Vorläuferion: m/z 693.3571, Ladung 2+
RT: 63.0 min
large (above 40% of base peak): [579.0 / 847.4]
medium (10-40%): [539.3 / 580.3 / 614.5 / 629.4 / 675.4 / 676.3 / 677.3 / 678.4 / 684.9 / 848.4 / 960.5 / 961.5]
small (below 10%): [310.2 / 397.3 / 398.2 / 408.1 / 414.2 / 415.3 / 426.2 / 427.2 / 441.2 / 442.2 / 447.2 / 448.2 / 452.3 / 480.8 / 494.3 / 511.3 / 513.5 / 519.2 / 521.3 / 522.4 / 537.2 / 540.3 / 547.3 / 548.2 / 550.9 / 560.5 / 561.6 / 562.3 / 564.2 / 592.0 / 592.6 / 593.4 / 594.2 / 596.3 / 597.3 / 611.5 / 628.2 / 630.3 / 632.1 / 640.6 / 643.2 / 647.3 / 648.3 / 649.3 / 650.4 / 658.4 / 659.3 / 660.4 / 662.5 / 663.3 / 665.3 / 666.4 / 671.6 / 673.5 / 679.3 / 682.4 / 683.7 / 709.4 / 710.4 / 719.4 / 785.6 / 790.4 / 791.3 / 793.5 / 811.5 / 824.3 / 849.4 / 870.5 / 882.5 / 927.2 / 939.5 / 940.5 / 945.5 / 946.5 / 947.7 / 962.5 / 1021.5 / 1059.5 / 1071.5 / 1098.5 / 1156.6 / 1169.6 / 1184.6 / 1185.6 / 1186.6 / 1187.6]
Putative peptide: TGAPVIGLN[Deamidated]DSGGAR
P(correct): 98%
Formula: C57H96N18O22
Precursor error: +3.6 ppm
Cleavages seen: 9 of 14
Protein: Propionyl-CoA carboxylase beta chain (HNR31_000121, A0A7W0BYS4)
Position in protein: 121-135
Fragment ions:
- 447.2: y_5
- 562.3: y_6
- 677.3: y_7
- 790.4: y_8
- 847.4: y_9
- 960.5: y_10
- 1059.5: y_11
- 1156.6: y_12
- 579.0: y_12^2
- 614.5: y_13^2
- 426.2: b_5
- 539.3: b_6
- 596.3: b_7
- 709.4: b_8
- 939.5: b_10
- 408.1: b_5-18
- 521.3: b_6-18
- 398.2: a_5
- 511.3: a_6
- 427.2: b_5 13C
- 448.2: y_5 13C
- 540.3: b_6 13C
- 678.4: y_7 13C
- 710.4: b_8 13C
- 791.3: y_8 13C
- 848.4: y_9 13C
- 940.5: b_10 13C
- 961.5: y_10 13C

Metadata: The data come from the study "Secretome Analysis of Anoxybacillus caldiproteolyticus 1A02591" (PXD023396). The sample derives from Thermaerobacillus caldiproteolyticus. Sample details: strain: 1A02591; material: culture supernatant (secretome); medium: casein medium (0.3% casein, 0.2% yeast extract, artificial seawater, pH 7.5); time: 12 h growth at 55°C; extract: TCA/acetone precipitated proteins, trypsin digest; genome: JAEILW000000000. The protease here was trypsin. For these measurements the instrument was LTQ Orbitrap Elite and fragmentation was done by CID. MS2 resolution: low (0.5 m/z tolerance).